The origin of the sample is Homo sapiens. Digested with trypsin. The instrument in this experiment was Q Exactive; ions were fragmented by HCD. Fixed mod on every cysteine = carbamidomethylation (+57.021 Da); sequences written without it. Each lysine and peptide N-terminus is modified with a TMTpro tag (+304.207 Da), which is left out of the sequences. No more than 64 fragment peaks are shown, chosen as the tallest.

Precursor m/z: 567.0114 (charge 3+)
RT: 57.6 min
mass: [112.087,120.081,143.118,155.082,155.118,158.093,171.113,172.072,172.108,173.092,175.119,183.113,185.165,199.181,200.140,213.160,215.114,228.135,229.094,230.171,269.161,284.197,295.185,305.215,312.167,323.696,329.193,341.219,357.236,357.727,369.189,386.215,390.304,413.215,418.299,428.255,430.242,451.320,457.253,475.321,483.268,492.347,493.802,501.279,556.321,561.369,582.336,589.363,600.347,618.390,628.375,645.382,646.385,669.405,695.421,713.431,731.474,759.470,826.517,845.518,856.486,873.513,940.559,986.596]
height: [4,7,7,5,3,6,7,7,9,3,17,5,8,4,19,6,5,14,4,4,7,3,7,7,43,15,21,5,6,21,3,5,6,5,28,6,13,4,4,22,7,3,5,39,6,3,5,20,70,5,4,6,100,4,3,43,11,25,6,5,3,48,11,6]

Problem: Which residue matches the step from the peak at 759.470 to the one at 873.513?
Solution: Gap 114.043: asparagine (N), residue mass 114.043.

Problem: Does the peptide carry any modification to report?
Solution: No, there is none to report.

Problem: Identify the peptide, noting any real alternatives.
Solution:
1. LGNGINIIVATPGR, probability 0.99

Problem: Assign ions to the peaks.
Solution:
| m/z | ion |
|---|---|
| 646.39 | b4 |
| 600.35 | y6 |
| 873.51 | b6 |
| 312.17 | y3-17 |
| 713.43 | y7 |
| 501.28 | y5 |
| 418.30 | b1 |
| 759.47 | b5 |
| 475.32 | b2 |
| 329.19 | y3 |
| 589.36 | b3 |
| 200.14 | IN-28 internal |
| 175.12 | y1 |
| 228.14 | IN internal |
| 430.24 | y4 |
| 940.56 | y9 |
| 731.47 | a5 |
| 185.17 | IV-28 internal |
| 483.27 | y5-18 |
| 171.11 | GI internal |
| 172.07 | GN internal |
| 143.12 | GI-28 internal |
| 305.22 | whole tag |
| 390.30 | a1 |
| 826.52 | y8 |
| 986.60 | b7 |
| 158.09 | y1-17 |
| 213.16 | IV internal |
| 155.08 | PG internal |
| 618.39 | a4 |
| 582.34 | y6-18 |
| 215.11 | y2-17 |
| 845.52 | a6 |
| 341.22 | INI internal |
| 413.22 | y4-17 |
| 628.38 | b4-18 |
| 112.09 | imm. R-17 |
| 229.09 | GNG internal |
| 695.42 | y7-18 |
| 561.37 | a3 |
| 856.49 | b6-17 |
| 173.09 | AT internal |
| 284.20 | IVA internal |

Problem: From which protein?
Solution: ATP-dependent RNA helicase DDX18 (DDX18, Q9NVP1), residues 298 to 311.